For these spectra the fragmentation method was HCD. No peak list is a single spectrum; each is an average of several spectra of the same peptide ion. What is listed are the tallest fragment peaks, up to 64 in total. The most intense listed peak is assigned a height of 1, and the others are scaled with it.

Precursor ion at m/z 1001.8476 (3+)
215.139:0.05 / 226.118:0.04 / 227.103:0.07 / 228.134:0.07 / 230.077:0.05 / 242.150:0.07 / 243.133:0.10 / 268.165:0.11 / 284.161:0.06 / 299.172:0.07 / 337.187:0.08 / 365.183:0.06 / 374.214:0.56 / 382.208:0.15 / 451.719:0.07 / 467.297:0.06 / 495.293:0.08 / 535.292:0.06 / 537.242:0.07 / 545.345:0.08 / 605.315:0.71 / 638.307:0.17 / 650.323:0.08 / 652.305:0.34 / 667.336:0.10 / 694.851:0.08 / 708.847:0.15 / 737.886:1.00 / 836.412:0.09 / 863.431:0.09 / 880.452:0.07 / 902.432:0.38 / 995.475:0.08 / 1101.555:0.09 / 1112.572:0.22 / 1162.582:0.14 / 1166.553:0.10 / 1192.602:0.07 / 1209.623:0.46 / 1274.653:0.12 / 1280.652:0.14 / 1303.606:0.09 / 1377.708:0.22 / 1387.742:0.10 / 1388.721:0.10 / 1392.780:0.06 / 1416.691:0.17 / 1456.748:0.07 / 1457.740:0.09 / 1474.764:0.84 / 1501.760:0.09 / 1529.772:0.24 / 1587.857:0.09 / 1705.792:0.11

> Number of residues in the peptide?
Length: 30 residues.

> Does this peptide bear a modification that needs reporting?
Yes, it is modified: deamidation on N7 and deamidation on N10.

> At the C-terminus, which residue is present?
Arginine, R.

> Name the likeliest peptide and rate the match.
PIGNLGN(deam)NVN(deam)GNHLIPPAPPLPSQTDGAAR 85%; or something unlisted 15%

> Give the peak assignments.
m/z 228.134: int NL
m/z 230.077: int N(deam)N
m/z 268.165: b3
m/z 365.183: b4-NH3
m/z 374.214: y4
m/z 382.208: b4
m/z 451.719: y9++
m/z 467.297: a5
m/z 495.293: b5
m/z 535.292: b6-NH3
m/z 605.315: y12++
m/z 652.305: b13++
m/z 667.336: b7
m/z 708.847: b14++
m/z 737.886: y15++
m/z 863.431: b9-NH3
m/z 880.452: b9
m/z 902.432: y9
m/z 995.475: b10
m/z 1112.572: y11
m/z 1166.553: b12
m/z 1192.602: y12-NH3
m/z 1209.623: y12
m/z 1280.652: y13
m/z 1303.606: b13
m/z 1377.708: y14
m/z 1416.691: b14
m/z 1456.748: y15-H2O
m/z 1457.740: y15-NH3
m/z 1474.764: y15
m/z 1501.760: a15
m/z 1529.772: b15
m/z 1587.857: y16

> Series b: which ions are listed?
b3, b4, b5, b7, b9, b10, b12, b13, b14 and b15.